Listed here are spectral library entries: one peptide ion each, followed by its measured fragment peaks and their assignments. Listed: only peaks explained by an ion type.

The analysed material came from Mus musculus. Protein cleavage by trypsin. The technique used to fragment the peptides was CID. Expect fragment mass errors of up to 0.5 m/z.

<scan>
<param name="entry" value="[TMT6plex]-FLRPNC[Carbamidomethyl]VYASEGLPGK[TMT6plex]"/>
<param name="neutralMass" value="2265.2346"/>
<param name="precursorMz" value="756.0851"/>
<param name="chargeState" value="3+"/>
<Mz>265.8 376.3 433.4 530.3 531.4 559.0 640.6 643.3 676.1 700.4 701.4 719.3 750.3 775.1 784.2 812.6 869.3 917.8 987.5</Mz>
<i>0.04 0.06 0.05 0.63 0.12 0.03 0.07 0.03 0.12 0.10 0.03 0.04 0.11 0.05 0.23 0.54 1.00 0.05 0.02</i>
<annotation>"y3++" "y1" "y2" "y3" "y3 M+1" "b7++" "b8++" "y4" "b9++" "y5" "y5 M+1" "b10++" "precursor-H2O+++" "b11-H2O++" "b11++" "b12++" "b13++" "b14++" "y8"</annotation>
</scan>
How sure: 0.99

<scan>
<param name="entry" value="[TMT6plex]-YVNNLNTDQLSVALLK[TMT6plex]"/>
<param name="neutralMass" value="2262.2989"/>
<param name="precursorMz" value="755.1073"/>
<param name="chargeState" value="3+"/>
<Mz>376.2 377.2 471.2 489.2 490.2 602.3 603.3 646.3 673.2 703.1 737.3 786.9 795.8 831.5 888.0 944.5</Mz>
<i>0.45 0.05 0.03 0.29 0.05 0.10 0.02 0.02 0.17 0.09 0.14 0.39 0.06 0.56 0.82 1.00</i>
<annotation>"y1" "y1 M+1" "y2-H2O" "y2" "y2 M+1" "y3" "y3 M+1" "b9++" "y4" "b4-NH3 or b10++" "b11-H2O++" "b12-H2O++" "b12++" "b13++" "b14++" "b15++"</annotation>
</scan>
How sure: 0.99

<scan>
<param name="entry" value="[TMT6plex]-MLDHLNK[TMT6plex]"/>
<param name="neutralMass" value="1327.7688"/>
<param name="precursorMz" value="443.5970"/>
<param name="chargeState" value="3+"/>
<Mz>363.7 370.8 376.2 377.1 420.2 437.6 477.4 490.1 491.1 589.1 590.1 603.2 604.2 726.3</Mz>
<i>0.75 0.12 0.17 0.03 0.42 1.00 0.17 0.64 0.11 0.18 0.03 0.18 0.03 0.19</i>
<annotation>"b4++" "y4++" "y1" "y1 M+1" "b5++" "precursor-H2O+++" "b6++" "y2" "y2 M+1" "b3" "b3 M+1" "y3" "y3 M+1" "b4"</annotation>
</scan>
How sure: 0.99

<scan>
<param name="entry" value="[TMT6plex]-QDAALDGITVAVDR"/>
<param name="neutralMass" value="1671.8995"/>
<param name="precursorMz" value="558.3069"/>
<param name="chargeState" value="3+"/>
<Mz>175.1 290.2 389.2 390.2 450.8 460.2 461.2 507.4 526.3 542.3 548.9 552.3 598.3 607.4 642.9 660.3 661.3 692.4 728.4 843.4 900.4 901.5 1013.4</Mz>
<i>0.03 0.10 0.44 0.03 0.13 0.50 0.08 0.76 0.14 0.05 0.34 0.28 1.00 0.18 0.90 0.52 0.07 0.29 0.06 0.05 0.17 0.03 0.04</i>
<annotation>"y1" "y2" "y3" "y3 M+1" "b7++" "y4" "y4 M+1" "b8++" "b3-H2O" "y5-NH3" "b9-H2O++" "precursor-H2O+++" "b10-H2O++ or b4-NH3" "b10++" "b11++" "y6" "y6 M+1" "b12++" "b5" "b6" "b7" "b7 M+1" "b8"</annotation>
</scan>
How sure: 0.99

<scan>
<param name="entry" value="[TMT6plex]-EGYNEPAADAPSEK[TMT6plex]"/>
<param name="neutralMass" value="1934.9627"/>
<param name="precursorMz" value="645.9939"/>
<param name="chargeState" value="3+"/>
<Mz>345.4 376.3 377.3 380.8 495.8 531.4 558.0 588.9 592.3 613.7 624.5 689.3 690.4 693.4 822.2 823.3 875.4 876.3 1247.5 1248.6</Mz>
<i>0.40 0.16 0.02 0.05 0.05 0.16 0.06 0.22 0.05 0.08 1.00 0.43 0.19 0.03 0.09 0.05 0.04 0.02 0.10 0.10</i>
<annotation>"y4++" "y1" "y1 M+1" "y5++" "b7++" "b8++" "y9++" "b9++" "y3" "y10-NH3++ or y10-H2O++" "b10++" "y4" "y4 M+1" "b4" "b5" "b5 M+1" "y6" "y6 M+1" "b10" "b10 M+1"</annotation>
</scan>
How sure: 0.99